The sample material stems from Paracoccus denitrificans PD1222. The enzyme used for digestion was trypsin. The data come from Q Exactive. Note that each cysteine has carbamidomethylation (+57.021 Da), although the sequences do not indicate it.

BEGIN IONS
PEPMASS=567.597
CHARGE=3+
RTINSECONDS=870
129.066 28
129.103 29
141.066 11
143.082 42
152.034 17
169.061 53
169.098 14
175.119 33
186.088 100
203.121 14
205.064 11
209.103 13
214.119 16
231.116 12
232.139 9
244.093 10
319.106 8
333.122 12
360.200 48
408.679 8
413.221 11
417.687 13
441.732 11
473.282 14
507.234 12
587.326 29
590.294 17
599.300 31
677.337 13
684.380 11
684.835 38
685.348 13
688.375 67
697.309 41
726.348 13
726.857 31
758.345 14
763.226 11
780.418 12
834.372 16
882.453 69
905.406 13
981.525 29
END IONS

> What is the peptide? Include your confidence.
* GQM[Oxidation]GNSEVGHTNIGAGR - confident, 99%

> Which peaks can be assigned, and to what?
186.088 -> b2, 882.453 -> y9, 688.375 -> y7, 169.061 -> b2-NH3, 360.200 -> y4, 684.835 -> y14(2+), 175.119 -> y1, 599.300 -> y12(2+), 587.326 -> y6, 981.525 -> y10, 129.066 -> int. GA, 590.294 -> y12-H2O(2+), 758.345 -> y15(2+), 473.282 -> y5, 726.348 -> y15-CH4SO(2+), 333.122 -> b3, 441.732 -> y9(2+), 205.064 -> int. M[Oxidation]G, 413.221 -> y8(2+), 232.139 -> y2, 319.106 -> int. M[Oxidation]GN

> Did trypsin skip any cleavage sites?
No site was missed.

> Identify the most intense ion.
The peak at m/z 186.088 is the ion b2, which here means the first 2 residues (GQ), charge 1+.

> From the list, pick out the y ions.
y1, y2, y4, y5, y6, y7, y8, y9, y10, y12, y14 and y15.